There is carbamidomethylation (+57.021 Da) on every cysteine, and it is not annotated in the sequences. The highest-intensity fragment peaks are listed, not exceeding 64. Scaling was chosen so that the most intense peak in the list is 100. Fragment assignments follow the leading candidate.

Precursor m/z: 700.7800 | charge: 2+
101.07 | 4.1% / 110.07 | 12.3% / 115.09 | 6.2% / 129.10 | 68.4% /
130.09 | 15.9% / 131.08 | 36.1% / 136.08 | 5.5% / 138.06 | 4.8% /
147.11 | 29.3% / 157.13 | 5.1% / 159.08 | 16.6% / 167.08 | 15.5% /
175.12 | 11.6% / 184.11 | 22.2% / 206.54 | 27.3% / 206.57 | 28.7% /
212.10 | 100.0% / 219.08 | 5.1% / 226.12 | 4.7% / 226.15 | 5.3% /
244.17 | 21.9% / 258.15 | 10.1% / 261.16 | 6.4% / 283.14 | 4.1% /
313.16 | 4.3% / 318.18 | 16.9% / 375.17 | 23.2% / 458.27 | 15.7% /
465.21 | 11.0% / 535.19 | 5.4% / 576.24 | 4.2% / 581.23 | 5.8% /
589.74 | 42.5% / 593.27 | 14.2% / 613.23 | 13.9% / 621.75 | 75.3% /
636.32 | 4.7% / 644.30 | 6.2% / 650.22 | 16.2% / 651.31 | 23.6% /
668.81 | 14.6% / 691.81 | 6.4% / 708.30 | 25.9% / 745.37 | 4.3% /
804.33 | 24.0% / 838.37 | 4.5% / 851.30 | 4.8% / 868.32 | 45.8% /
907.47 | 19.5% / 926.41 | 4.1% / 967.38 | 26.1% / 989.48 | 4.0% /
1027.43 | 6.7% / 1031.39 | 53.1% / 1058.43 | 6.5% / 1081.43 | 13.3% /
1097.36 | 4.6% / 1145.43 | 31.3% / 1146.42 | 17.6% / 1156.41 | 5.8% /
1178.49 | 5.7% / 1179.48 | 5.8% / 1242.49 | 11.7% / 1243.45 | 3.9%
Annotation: y1 +K (147.11) | y2 +N (261.16) | y3 +G (318.18) | y4 +M[+15.9949] (465.21) | y5 +Q (593.27) | y6 +D (708.30) | y7 +C (868.32) | y8 +Y (1031.39) | y9 +N (1145.43) | y10 +P (1242.49) | y10^2 (621.75) | b2 +SA (159.08) | y1-H2O (129.10) | y1-NH3 (130.09) | y5-NH3 (576.24) | y6-CH4SO (644.30) | y7-CH4SO (804.33) | y7-NH3 (851.30) | y10-CH4SO (1178.49) | y10-CH4SO^2 (589.74) | y10-NH3^2 (613.23) | a2 (131.08) | APN internal (283.14) | PNY internal (375.17) | PNYC internal (535.19) | PNYCD internal (650.22) | immonium Q (101.07) | immonium Y (136.08)
Possible identities: {"SAPNYCDQM[+15.9949]GNK": 0.99}
Elemental formula: C55H85N17O22S2; Theoretical neutral mass: 1399.5497 Da; Precursor mass error: -3.0 ppm; Matched intensity: 56%; Backbone bonds with an ion: 10 of 11; Source protein: Serine/threonine-protein phosphatase 5 (PPP5C, P53041); Taxon: Homo sapiens; Order not shown by the fragments: S1-A2

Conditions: The sample comes from Homo sapiens. Sample conditions: strain: OVISE; material: cultured cells; genotype: ARID1A mutant with tet-inducible wild-type ARID1A; treatment: vehicle (DMSO); time: 96 h; medium: RPMI 1640 with 10% fetal calf serum. Fragmented using HCD.